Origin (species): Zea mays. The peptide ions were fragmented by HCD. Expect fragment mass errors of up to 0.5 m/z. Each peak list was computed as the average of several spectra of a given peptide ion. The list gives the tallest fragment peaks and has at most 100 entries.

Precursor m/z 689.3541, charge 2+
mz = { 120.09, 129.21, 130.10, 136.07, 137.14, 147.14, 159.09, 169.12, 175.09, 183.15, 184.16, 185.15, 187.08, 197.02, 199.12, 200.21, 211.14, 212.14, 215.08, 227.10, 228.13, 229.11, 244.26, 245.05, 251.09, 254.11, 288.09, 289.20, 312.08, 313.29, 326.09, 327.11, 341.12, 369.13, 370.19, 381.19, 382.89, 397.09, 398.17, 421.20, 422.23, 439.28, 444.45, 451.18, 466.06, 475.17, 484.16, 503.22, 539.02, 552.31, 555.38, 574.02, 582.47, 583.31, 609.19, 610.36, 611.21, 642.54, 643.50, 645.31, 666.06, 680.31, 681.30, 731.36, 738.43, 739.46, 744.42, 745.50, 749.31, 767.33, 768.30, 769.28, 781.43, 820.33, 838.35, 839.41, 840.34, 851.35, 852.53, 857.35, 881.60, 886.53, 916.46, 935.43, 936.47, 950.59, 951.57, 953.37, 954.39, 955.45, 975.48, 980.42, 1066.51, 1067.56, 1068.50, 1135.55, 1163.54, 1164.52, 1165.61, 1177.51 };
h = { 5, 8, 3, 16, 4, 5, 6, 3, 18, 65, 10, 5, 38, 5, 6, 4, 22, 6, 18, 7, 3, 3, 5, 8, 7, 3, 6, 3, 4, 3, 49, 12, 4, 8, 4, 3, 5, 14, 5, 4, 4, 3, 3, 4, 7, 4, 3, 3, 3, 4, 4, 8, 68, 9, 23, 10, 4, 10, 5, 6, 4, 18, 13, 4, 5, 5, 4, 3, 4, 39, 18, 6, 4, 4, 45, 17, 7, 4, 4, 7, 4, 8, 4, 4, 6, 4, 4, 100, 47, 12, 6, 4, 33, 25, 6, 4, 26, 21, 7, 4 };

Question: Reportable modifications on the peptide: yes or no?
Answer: None.

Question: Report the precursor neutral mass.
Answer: Evaluating 2 × (m/z − 1.00728) gives 1376.694 Da.

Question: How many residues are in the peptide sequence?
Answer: 13 residues long.

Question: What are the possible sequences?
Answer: DVPLDASAGTYLR
Confidence in the match: 99%

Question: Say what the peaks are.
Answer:
136.07: immonium Y
175.09: y1
187.08: a2
197.02: b2-H2O
215.08: b2
288.09: y2
312.08: b3
397.09: a4
451.18: y3
552.31: y4
582.47: y11++
609.19: y5
610.36: y5 M+1
749.31: y7-H2O
767.33: y7
768.30: y7 M+1
820.33: y8-H2O
838.35: y8
839.41: y8 M+1
935.43: y9-H2O
936.47: y9-NH3
953.37: y9
954.39: y9 M+1
1066.51: y10
1067.56: y10 M+1
1163.54: y11
1164.52: y11 M+1